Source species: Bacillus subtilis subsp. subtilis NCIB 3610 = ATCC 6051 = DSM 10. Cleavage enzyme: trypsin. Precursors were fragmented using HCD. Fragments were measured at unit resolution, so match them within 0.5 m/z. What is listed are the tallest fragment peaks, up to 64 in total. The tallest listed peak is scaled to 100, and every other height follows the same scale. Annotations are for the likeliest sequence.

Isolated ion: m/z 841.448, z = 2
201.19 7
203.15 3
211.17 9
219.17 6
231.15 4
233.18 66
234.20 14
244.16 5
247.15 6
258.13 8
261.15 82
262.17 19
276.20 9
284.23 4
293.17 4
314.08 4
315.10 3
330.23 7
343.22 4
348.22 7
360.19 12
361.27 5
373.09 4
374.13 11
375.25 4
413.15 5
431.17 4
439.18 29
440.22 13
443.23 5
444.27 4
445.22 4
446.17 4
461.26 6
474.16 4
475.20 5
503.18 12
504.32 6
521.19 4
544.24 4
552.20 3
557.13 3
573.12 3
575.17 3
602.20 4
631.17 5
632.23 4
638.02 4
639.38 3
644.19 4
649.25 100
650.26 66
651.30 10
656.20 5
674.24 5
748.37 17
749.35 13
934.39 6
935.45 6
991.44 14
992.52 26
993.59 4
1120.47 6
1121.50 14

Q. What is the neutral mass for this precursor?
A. The value is 1680.881 Da, the product of (m/z − 1.00728) and 2.

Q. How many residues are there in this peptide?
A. It has 14 residues.

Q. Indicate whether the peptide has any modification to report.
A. No modifications to list.

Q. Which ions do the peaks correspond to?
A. 276.20 y2+ | 439.18 y3+ | 552.20 y4+ | 649.25 y5+ | 991.44 y8+ | 1120.47 y9+ | 261.15 b2+ | 360.19 b3+ | 461.26 b4+ | 258.13 y2-H2O+ | 443.23 b4-H2O+ | 544.24 b5-H2O+ | 233.18 a2+ | 748.37 y6+ or b7+

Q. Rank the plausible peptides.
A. IFVTTEGWVPIYEK
Conf.: 99%
Alternatives: -

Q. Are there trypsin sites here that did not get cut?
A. Count: 0.

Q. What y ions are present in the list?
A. y2, y3, y4, y5, y8 and y9.